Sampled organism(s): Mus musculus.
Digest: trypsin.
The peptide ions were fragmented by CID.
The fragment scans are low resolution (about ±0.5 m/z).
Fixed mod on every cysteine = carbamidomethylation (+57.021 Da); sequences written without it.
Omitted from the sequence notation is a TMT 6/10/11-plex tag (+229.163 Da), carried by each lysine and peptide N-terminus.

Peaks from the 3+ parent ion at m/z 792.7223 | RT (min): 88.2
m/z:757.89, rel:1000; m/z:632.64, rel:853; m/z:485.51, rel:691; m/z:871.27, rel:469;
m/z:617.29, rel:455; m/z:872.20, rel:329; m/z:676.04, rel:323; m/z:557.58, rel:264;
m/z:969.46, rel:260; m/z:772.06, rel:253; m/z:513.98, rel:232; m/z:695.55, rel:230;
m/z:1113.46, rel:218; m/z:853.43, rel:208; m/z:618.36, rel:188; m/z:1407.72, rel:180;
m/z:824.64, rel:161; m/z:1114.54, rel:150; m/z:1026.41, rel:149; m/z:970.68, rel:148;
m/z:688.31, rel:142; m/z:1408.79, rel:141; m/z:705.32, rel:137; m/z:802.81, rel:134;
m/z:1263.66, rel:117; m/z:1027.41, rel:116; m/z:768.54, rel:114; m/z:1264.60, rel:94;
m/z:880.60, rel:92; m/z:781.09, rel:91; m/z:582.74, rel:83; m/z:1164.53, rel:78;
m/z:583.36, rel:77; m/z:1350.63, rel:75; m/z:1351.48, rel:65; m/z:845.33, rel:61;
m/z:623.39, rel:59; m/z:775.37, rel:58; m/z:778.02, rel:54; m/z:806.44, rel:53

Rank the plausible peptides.
SAFGLTDDQVSGPPSAPTEDR
Match probability: 99%

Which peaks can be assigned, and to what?
485.51 → y9++
513.98 → y10++
557.58 → y11++
582.74 → b9++
617.29 → y5+
618.36 → y5+ isotope
623.39 → b10-H2O++
632.64 → b10++
676.04 → b11++
688.31 → y6+
695.55 → b12-H2O++
705.32 → b5+
775.37 → y7+
806.44 → b6+
845.33 → b15++
871.27 → b16-H2O++
880.60 → b16++
969.46 → y9+
1026.41 → y10+
1027.41 → y10+ isotope
1113.46 → y11+
1114.54 → y11+ isotope
1164.53 → b9+
1263.66 → b10+
1264.60 → b10+ isotope
1350.63 → b11+
1351.48 → b11+ isotope
1407.72 → b12+
1408.79 → b12+ isotope

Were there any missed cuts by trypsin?
None present.

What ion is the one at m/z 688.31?
m/z 688.31 is due to y6+, that is, the last 6 residues (APTEDR), charge 1+.